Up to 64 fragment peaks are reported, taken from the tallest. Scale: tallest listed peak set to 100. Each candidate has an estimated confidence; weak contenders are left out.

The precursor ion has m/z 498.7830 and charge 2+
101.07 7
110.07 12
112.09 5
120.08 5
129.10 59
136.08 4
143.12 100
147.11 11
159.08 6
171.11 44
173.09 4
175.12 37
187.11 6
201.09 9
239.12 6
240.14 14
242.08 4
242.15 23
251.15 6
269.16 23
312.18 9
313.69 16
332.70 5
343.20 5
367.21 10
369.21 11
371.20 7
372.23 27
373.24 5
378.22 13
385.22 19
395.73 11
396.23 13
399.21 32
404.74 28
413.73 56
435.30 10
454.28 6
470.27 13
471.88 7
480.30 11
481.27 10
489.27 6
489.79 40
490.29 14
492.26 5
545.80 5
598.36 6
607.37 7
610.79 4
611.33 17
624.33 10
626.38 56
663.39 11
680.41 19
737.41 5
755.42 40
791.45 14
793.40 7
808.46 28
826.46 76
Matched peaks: 110.07 immonium H, 112.09 immonium R-NH3, 143.12 a2, 171.11 b2, 173.09 AE-CO internal, 175.12 y1, 187.11 VS internal, 201.09 AE internal, 242.15 b3, 312.18 y2, 313.69 y5++, 343.20 b7++, 369.21 y6-H2O++, 371.20 b4, 378.22 y6++, 399.21 y3, 413.73 y7++, 470.27 y8++, 598.36 b6, 626.38 y5, 737.41 y6-H2O, 755.42 y6, 826.46 y7
ID: GIAEKVSHR
Chance of being right: 0.90
Modified residues: none | Monoisotopic mass: 995.5512 Da | Bond coverage: 7 of 8 | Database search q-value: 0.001 | Source protein: CO-methylating acetyl-CoA synthase corrinoid iron-sulfur protein large subunit (SAMN02745219_00979, A0A1M6DNA6) | Location: 394-402 | Observed mass: 995.551 Da | Specificity: one end was not made by the enzyme | Stretches of unproven order: K5-V6

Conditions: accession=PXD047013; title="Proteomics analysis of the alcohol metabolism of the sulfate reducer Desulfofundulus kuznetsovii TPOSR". Sample from Desulfofundulus sp. TPOSR. The digesting enzyme was trypsin. The mass spectrometer used was Orbitrap Exploris 480, with HCD as the fragmentation method.